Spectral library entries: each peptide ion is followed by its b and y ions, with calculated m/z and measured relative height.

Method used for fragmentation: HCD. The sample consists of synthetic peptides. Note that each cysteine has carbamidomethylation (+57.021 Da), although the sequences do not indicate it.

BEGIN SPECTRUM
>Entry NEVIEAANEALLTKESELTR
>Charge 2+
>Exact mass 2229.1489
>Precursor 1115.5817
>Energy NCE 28
175.119,14 (y1)
244.093,55 (b2)
276.167,4 (y2)
343.161,100 (b3)
389.251,11 (y3)
456.245,32 (b4)
585.288,27 (b5)
605.325,24 (y5)
656.325,24 (b6)
727.362,22 (b7)
734.368,29 (y6)
787.923,4 (y14²⁺)
823.441,28 (y15²⁺)
841.405,4 (b8)
862.463,26 (y7)
887.963,35 (y16²⁺)
944.505,47 (y17²⁺)
963.511,58 (y8)
970.448,25 (b9)
994.039,40 (y18²⁺)
1041.485,13 (b10)
1058.560,5 (y19²⁺)
1076.595,59 (y9)
1154.569,9 (b11)
1189.679,34 (y10)
1260.716,43 (y11)
1267.653,4 (b12)
1368.701,3 (b13)
1389.758,21 (y12)
1503.801,27 (y13)
1574.838,24 (y14)
1645.875,21 (y15)
1712.870,3 (b16)
1774.918,12 (y16)
END SPECTRUM

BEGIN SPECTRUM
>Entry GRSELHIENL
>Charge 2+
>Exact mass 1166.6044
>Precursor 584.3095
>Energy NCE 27
132.102,6 (y1)
246.145,17 (y2)
340.677,64 (b6²⁺)
375.187,13 (y3)
397.219,29 (b7²⁺)
430.204,8 (b4)
461.741,94 (b8²⁺)
488.271,8 (y4)
518.762,100 (b9²⁺)
543.289,19 (b5)
555.799,25 (y9²⁺)
625.330,11 (y5)
680.347,50 (b6)
738.414,3 (y6)
793.432,46 (b7)
922.474,26 (b8)
END SPECTRUM

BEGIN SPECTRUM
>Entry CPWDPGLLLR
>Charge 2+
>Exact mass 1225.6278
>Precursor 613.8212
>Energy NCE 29
175.119,5 (y1)
258.091,7 (b2)
288.203,3 (y2)
334.726,8 (y6²⁺)
401.287,4 (y3)
444.170,14 (b3)
485.279,2 (y8²⁺)
514.371,1 (y4)
533.806,24 (y9²⁺)
559.197,19 (b4)
571.393,5 (y5)
668.445,100 (y6)
783.472,21 (y7)
969.552,18 (y8)
1066.604,4 (y9)
END SPECTRUM

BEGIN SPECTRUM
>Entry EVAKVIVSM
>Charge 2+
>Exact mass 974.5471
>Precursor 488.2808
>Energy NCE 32
150.058,100 (y1)
229.118,4 (b2)
237.090,96 (y2)
428.250,5 (b4)
527.319,13 (b5)
640.403,14 (b6)
676.406,5 (y6)
739.471,6 (b7)
747.443,11 (y7)
END SPECTRUM

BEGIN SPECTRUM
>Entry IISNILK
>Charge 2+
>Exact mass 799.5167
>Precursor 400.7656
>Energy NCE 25
147.113,3 (y1)
227.175,13 (b2)
260.197,6 (y2)
314.207,1 (b3)
344.224,1 (y6²⁺)
373.281,2 (y3)
428.250,6 (b4)
487.324,2 (y4)
541.334,2 (b5)
574.356,100 (y5)
687.440,39 (y6)
END SPECTRUM

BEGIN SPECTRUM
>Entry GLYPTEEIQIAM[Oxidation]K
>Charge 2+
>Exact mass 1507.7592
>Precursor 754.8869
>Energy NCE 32
147.113,10 (y1)
171.113,32 (b2)
294.148,18 (y2)
334.176,10 (b3)
360.210,1 (y6²⁺)
365.185,31 (y3)
431.229,1 (b4)
478.269,20 (y4)
489.252,1 (y8²⁺)
532.277,1 (b5)
539.776,2 (y9²⁺)
588.302,100 (y10²⁺)
606.328,19 (y5)
661.319,3 (b6)
669.834,20 (y11²⁺)
719.412,16 (y6)
726.376,3 (y12²⁺)
790.362,5 (b7)
848.455,16 (y7)
903.446,1 (b8)
977.497,21 (y8)
1031.504,1 (b9)
1078.545,24 (y9)
1175.598,45 (y10)
1338.661,2 (y11)
END SPECTRUM

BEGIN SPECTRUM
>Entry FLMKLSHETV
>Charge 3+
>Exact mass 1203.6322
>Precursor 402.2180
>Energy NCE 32
110.071,52 (imm(H))
118.086,98 (y1)
219.134,77 (y2)
261.160,100 (b2)
407.227,23 (y7²⁺)
429.239,17 (b7²⁺)
485.235,36 (y4)
572.267,42 (y5)
685.352,44 (y6)
813.446,70 (y7)
857.470,13 (b7)
944.487,21 (y8)
END SPECTRUM

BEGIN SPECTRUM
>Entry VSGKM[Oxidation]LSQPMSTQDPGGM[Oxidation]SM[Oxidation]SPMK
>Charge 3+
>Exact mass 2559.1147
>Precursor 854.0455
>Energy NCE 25
147.113,3 (y1)
187.108,4 (b2)
372.224,4 (b4)
375.206,8 (y3)
424.221,4 (b8²⁺)
462.238,6 (y4)
472.747,5 (b9²⁺)
527.722,100 (y10²⁺)
538.267,6 (b10²⁺)
585.235,14 (y11²⁺)
632.344,15 (b6)
649.265,4 (y12²⁺)
696.336,10 (b13²⁺)
699.789,4 (y13²⁺)
719.376,10 (b7)
753.850,29 (b14²⁺)
843.341,9 (y7)
847.434,83 (b8)
857.351,59 (y16²⁺)
921.380,6 (y17²⁺)
957.384,17 (y9)
1054.437,94 (y10)
1075.527,13 (b10)
1093.465,7 (b21²⁺)
1162.559,6 (b11)
1169.464,30 (y11)
1506.693,16 (b14)
END SPECTRUM

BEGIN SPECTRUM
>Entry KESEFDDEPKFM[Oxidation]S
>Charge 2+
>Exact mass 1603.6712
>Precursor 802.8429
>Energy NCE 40
253.085,82 (y2)
258.145,54 (b2)
345.177,21 (b3)
400.154,55 (y3)
474.219,25 (b4)
528.249,28 (y4)
621.288,22 (b5)
625.301,100 (y5)
736.315,46 (b6)
851.342,67 (b7)
980.384,46 (b8)
END SPECTRUM

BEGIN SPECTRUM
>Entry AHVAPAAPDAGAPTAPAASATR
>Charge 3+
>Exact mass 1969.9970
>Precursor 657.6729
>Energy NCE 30
175.119,2 (y1)
276.167,1 (y2)
308.172,2 (b3)
309.672,1 (b7²⁺)
337.185,16 (y7²⁺)
347.204,1 (y3)
372.704,4 (y8²⁺)
379.209,15 (b4)
434.236,3 (y4)
471.754,19 (y10²⁺)
476.262,1 (b5)
479.741,2 (b11²⁺)
505.273,5 (y5)
507.272,1 (y11²⁺)
515.259,5 (b12²⁺)
547.299,3 (b6)
563.786,2 (b13²⁺)
576.310,5 (y6)
614.309,4 (b14²⁺)
618.336,10 (b7)
649.828,3 (b15²⁺)
673.363,100 (y7)
677.341,2 (y15²⁺)
715.389,2 (b8)
744.400,13 (y8)
845.448,9 (y9)
901.453,8 (b10)
942.500,23 (y10)
1029.511,16 (b12)
1070.559,3 (y12)
1298.649,1 (b15)
END SPECTRUM